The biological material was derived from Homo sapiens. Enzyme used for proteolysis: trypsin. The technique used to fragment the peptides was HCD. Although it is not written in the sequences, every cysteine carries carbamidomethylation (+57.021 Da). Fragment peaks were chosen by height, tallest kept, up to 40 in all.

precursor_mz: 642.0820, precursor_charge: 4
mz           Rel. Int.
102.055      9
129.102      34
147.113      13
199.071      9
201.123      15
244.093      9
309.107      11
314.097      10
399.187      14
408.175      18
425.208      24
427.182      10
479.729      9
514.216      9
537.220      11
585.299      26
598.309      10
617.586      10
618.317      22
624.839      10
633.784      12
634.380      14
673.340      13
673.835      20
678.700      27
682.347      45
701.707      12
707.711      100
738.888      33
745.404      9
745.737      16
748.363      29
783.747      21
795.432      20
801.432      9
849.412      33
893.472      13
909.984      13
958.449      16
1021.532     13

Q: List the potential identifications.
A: ESDLSSKTQLLQDVQDENKLFK (confident)

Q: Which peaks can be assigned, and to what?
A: a1 = 102.055, y1-H2O = 129.102, y1 = 147.113, b2-H2O = 199.071, internal LS = 201.123, internal QD = 244.093, b3-H2O = 314.097, b4-H2O = 427.182, b9-H2O 2+ = 479.729, b5-H2O = 514.216, y10 2+ = 618.317, y11-H2O 2+ = 673.340, y11-NH3 2+ = 673.835, y17 3+ = 678.700, y11 2+ = 682.347, y18 3+ = 707.711, y12 2+ = 738.888, y19 3+ = 745.404, y19 3+ iso1 = 745.737, y20 3+ = 783.747, y13 2+ = 795.432, y7 = 893.472, y15 2+ = 909.984, b9-H2O = 958.449, y8 = 1021.532

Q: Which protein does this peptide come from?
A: Kinectin (KTN1, Q86UP2), residues 953 to 974.

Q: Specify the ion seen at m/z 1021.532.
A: m/z 1021.532, ion y8, the last 8 residues (QDENKLFK), charge 1+.

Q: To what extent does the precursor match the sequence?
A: Referenced to the computed m/z of 642.0815, the error is +0.7 ppm.

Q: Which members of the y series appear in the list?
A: y1, y7, y8, y10, y11, y12, y13, y15, y17, y18, y19 and y20.